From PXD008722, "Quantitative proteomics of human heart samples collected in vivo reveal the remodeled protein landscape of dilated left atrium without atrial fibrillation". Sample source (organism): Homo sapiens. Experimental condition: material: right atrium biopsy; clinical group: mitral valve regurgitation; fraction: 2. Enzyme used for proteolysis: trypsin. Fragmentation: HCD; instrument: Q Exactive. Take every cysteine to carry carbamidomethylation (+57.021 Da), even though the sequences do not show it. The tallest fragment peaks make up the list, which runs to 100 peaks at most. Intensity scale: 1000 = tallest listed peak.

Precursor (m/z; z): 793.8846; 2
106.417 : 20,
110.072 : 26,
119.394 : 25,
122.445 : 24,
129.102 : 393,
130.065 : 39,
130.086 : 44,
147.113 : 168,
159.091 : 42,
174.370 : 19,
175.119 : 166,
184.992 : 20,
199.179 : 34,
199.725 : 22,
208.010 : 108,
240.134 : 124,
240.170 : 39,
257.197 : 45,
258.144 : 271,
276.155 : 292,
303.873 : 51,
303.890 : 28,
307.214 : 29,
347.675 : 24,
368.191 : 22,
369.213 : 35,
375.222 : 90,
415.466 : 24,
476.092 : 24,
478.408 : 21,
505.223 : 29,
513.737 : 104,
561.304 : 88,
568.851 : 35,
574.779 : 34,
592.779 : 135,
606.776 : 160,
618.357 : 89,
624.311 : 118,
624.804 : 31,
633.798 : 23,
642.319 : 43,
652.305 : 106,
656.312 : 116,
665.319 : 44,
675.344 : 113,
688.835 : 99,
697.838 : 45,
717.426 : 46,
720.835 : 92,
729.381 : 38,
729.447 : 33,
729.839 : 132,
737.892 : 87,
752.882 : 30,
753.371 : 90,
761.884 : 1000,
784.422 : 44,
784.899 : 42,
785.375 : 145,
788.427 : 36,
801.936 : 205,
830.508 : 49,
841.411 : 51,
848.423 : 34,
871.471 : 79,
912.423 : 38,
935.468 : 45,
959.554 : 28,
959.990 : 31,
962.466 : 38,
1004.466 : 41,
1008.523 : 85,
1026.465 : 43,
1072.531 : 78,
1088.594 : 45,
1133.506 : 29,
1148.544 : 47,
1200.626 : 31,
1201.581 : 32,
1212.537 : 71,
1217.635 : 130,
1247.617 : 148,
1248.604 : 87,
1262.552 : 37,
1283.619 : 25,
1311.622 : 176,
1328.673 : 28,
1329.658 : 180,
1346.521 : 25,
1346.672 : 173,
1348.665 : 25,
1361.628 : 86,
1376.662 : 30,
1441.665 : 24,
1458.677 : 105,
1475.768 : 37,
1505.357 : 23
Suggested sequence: KEQEHM(+15.99)INWVEK (secure)
Modified residues: oxidation on M6; Calculated monoisotopic mass: 1585.7559 Da; Error: -0.8 ppm; Share of listed intensity explained: 63%; Bonds covered: 11 of 11; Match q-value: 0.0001; Source protein: ATP synthase peripheral stalk subunit b, mitochondrial (ATP5PB, P24539); Location: 210-221; Species: Homo sapiens; Order not shown by the fragments: none
Matched peaks:
147.113 → y(1)
276.155 → y(2)
375.222 → y(3)
561.304 → y(4)
675.344 → y(5)
788.427 → y(6)
935.468 → y(7)
1072.531 → y(8)
1201.581 → y(9)
665.319 → y(10)^2
1458.677 → y(11)
729.839 → y(11)^2
258.144 → b(2)
652.305 → b(5)
912.423 → b(7)
1026.465 → b(8)
513.737 → b(8)^2
1212.537 → b(9)
606.776 → b(9)^2
1311.622 → b(10)
656.312 → b(10)^2
720.835 → b(11)^2
129.102 → y(1)-H2O
130.086 → y(1)-NH3
871.471 → y(7)-CH4SO
1008.523 → y(8)-CH4SO
592.779 → y(9)-NH3^2
697.838 → y(11)-CH4SO^2
240.134 → b(2)-H2O
368.191 → b(3)-H2O
848.423 → b(7)-CH4SO
962.466 → b(8)-CH4SO
505.223 → b(8)-NH3^2
1148.544 → b(9)-CH4SO
1247.617 → b(10)-CH4SO
1376.662 → b(11)-CH4SO
624.311 → a(5)
1283.619 → a(10)
761.884 → prec-CH4SO^2
785.375 → prec-NH3^2
110.072 → immonium H
159.091 → immonium W